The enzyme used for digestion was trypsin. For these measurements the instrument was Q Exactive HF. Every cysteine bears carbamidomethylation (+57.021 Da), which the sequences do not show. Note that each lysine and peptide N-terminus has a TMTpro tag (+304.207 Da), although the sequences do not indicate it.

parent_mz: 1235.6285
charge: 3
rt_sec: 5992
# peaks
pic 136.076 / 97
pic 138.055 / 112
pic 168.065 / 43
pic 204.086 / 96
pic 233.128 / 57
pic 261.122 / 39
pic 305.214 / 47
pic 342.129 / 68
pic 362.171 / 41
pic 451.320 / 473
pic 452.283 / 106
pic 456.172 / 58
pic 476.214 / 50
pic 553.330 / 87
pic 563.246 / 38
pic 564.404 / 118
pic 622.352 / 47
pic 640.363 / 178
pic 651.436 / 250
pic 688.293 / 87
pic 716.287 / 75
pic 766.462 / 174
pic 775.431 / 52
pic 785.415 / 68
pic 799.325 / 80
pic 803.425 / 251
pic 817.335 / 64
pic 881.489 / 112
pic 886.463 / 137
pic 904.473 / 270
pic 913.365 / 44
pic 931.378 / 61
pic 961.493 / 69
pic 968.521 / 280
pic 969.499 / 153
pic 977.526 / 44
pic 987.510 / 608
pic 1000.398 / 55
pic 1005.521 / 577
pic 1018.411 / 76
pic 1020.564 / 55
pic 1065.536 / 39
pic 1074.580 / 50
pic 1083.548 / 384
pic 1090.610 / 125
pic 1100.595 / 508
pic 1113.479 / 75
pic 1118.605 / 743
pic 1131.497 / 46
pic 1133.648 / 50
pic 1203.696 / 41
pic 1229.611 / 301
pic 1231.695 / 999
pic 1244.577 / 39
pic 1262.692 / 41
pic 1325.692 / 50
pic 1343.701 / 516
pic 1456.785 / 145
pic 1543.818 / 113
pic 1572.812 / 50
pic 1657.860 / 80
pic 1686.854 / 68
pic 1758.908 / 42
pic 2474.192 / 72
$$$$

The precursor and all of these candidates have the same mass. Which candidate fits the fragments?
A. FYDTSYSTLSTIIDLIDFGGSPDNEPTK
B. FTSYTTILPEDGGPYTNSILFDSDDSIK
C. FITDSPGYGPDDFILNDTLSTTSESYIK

Option B.

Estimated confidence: very strong, 99%
Assigned peaks:
136.076  immonium Y
233.128  int. PY-CO
261.122  int. PY
305.214  cleaved tag
342.129  int. PED
362.171  int. PYT
451.320  y1
452.283  b1
456.172  int. PEDGG
476.214  int. PYTN
553.330  b2
563.246  int. PYTNS
564.404  y2
622.352  b3-H2O
640.363  b3
651.436  y3
766.462  y4
775.431  a4
785.415  b4-H2O
803.425  b4
881.489  y5
886.463  b5-H2O
904.473  b5
961.493  y14 2+
968.521  y6
977.526  a6
987.510  b6-H2O
1005.521  b6
1065.536  y7-H2O
1083.548  y7
1090.610  a7
1100.595  b7-H2O
1118.605  b7
1203.696  a8
1231.695  b8
1325.692  y9-H2O
1343.701  y9
1456.785  y10
1543.818  y11
1572.812  b11
1657.860  y12
1686.854  b13
1758.908  y13
2474.192  y20